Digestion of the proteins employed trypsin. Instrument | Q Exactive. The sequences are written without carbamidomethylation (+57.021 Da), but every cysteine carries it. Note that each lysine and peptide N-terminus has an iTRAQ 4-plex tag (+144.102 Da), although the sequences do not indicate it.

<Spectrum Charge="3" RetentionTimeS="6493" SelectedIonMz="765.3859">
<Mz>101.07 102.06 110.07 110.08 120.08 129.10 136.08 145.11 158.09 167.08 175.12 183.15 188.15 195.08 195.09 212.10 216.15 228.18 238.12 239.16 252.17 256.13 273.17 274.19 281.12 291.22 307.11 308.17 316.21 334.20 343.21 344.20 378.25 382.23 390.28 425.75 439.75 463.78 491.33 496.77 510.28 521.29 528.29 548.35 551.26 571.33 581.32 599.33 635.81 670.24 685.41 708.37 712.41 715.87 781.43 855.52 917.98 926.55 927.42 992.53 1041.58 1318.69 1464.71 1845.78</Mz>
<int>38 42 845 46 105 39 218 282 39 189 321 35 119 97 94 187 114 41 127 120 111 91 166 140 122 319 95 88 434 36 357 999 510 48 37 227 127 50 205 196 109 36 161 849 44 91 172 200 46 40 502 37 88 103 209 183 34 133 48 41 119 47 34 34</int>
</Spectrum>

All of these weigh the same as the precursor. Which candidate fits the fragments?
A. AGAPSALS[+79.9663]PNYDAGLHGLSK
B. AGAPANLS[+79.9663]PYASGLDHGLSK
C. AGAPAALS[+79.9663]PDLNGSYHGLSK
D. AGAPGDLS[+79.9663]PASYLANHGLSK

Option A. Tally of matched b and y ions: 19 for A, 9 for B, 11 for C and 9 for D.

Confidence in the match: 0.99
Fragment matches: 110.07 is Imm-H, 136.08 is Imm-Y, 145.11 is cleaved tag, 188.15 is a1, 195.09 is int(HG), 212.10 is int(PN), 216.15 is b1, 238.12 is int(APS-H2O), 256.13 is int(APS), 273.17 is b2, 274.19 is y1-NH3, 291.22 is y1, 308.17 is int(GLH), 316.21 is a3, 334.20 is y5-H2O²⁺, 343.21 is y5²⁺, 344.20 is b3, 378.25 is y2, 463.78 is y8²⁺, 491.33 is y3, 510.28 is b5-H2O, 521.29 is y9²⁺, 528.29 is b5, 548.35 is y4, 571.33 is a6, 581.32 is b6-H2O, 599.33 is b6, 685.41 is y5, 708.37 is y12²⁺, 712.41 is b7, 781.43 is b8-H3PO4, 855.52 is y7, 926.55 is y8, 992.53 is b10-H3PO4, 1041.58 is y9, 1318.69 is y11